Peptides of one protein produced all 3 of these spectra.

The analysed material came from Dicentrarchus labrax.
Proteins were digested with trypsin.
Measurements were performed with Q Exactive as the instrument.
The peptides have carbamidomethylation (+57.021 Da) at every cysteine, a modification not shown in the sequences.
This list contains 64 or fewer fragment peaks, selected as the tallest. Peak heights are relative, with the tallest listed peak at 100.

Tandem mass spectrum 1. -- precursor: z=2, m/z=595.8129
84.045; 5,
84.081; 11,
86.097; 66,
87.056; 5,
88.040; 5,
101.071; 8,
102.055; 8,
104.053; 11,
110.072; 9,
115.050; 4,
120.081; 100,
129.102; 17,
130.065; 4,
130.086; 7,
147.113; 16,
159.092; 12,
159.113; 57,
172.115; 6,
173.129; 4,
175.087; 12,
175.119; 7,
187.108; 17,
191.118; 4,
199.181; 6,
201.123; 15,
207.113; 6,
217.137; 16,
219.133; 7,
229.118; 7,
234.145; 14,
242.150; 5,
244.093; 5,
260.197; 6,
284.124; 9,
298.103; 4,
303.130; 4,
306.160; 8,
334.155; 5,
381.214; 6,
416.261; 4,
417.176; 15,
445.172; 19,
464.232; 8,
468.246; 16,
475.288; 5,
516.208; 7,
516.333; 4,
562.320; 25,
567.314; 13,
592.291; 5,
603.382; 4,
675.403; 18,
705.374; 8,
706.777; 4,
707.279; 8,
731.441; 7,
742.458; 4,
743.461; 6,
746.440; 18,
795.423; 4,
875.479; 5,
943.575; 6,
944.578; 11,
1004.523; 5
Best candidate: SVEGIIQWMK, near certain, 99%
Fragment ions: 84.05 (imm. E-18) | 84.08 (imm. K-17) | 86.10 (imm. L/I) | 101.07 (imm. Q) | 102.06 (imm. E) | 104.05 (imm. M) | 129.10 (y1-18) | 130.09 (y1-17) | 147.11 (y1) | 159.09 (imm. W) | 159.11 (a2) | 187.11 (b2) | 464.23 (y3) | 468.25 (b5-18) | 592.29 (y4) | 705.37 (y5) | 875.48 (y7) | 1004.52 (y8)

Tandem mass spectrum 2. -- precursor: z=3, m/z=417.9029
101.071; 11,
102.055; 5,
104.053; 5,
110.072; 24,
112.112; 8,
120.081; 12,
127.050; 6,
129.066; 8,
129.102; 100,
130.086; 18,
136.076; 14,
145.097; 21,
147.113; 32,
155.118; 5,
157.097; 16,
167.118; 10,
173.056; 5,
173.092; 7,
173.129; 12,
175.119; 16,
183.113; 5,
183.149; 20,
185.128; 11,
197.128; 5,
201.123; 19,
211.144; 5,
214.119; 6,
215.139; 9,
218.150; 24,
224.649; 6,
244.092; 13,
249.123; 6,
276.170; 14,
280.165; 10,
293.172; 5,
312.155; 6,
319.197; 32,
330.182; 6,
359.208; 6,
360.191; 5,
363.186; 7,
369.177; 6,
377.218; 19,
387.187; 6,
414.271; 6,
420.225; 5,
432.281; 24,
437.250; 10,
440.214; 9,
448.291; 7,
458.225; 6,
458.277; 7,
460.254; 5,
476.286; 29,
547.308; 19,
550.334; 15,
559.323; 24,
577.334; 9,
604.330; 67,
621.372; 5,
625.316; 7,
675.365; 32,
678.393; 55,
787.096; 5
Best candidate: KFTVTAGDLTAK, near certain, 99%
Fragment ions: 101.07 (AG-28 internal) | 120.08 (imm. F) | 129.07 (AG internal) | 129.10 (y1-18) | 130.09 (y1-17) | 145.10 (TA-28 internal) | 147.11 (y1) | 173.06 (GD internal) | 173.09 (TA internal) | 197.13 (LT-18 internal) | 201.12 (y2-17) | 215.14 (LT internal) | 218.15 (y2) | 244.09 (AGD internal) | 249.12 (FT internal) | 276.17 (b2) | 280.17 (b5-18^2) | 319.20 (y3) | 359.21 (b3-18) | 360.19 (b3-17) | 377.22 (b3) | 387.19 (GDLT internal) | 414.27 (y4-18) | 432.28 (y4) | 448.29 (a4) | 458.28 (b4-18) | 476.29 (b4) | 547.31 (y5) | 559.32 (b5-18) | 577.33 (b5) | 604.33 (y6) | 675.37 (y7)

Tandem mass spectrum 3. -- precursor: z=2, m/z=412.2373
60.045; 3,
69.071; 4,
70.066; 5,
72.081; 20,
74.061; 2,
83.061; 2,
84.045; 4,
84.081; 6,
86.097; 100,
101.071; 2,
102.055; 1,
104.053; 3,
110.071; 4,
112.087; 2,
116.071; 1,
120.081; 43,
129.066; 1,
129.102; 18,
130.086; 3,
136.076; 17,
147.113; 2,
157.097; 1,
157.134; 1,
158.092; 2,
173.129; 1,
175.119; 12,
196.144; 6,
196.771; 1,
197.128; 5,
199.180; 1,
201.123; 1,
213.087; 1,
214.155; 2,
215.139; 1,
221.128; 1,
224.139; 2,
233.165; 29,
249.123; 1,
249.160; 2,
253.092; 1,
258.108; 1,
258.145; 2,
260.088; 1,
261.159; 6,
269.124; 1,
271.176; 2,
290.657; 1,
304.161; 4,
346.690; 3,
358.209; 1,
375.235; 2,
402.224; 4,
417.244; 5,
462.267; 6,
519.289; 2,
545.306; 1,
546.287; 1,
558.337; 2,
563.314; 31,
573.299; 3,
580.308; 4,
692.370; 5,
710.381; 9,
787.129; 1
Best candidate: IFTSSIR, near certain, 99%
Fragment ions: 60.05 (imm. S) | 74.06 (imm. T) | 86.10 (imm. L/I) | 112.09 (imm. R-17) | 120.08 (imm. F) | 158.09 (y1-17) | 173.13 (SI-28 internal) | 175.12 (y1) | 201.12 (SI internal) | 221.13 (FT-28 internal) | 233.17 (a2) | 249.12 (FT internal) | 261.16 (b2) | 271.18 (y2-17) | 346.69 (y6-18^2) | 358.21 (y3-17) | 375.24 (y3) | 462.27 (y4) | 545.31 (y5-18) | 546.29 (y5-17) | 563.31 (y5) | 692.37 (y6-18) | 710.38 (y6)

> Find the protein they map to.
Protein disulfide-isomerase (pdia2, A0A8C4IP19).

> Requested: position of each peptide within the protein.
SVEGIIQWMK (169-178), IFTSSIR (300-306), KFTVTAGDLTAK (376-387).

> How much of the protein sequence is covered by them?
A total of 29 of 606 residues (5%).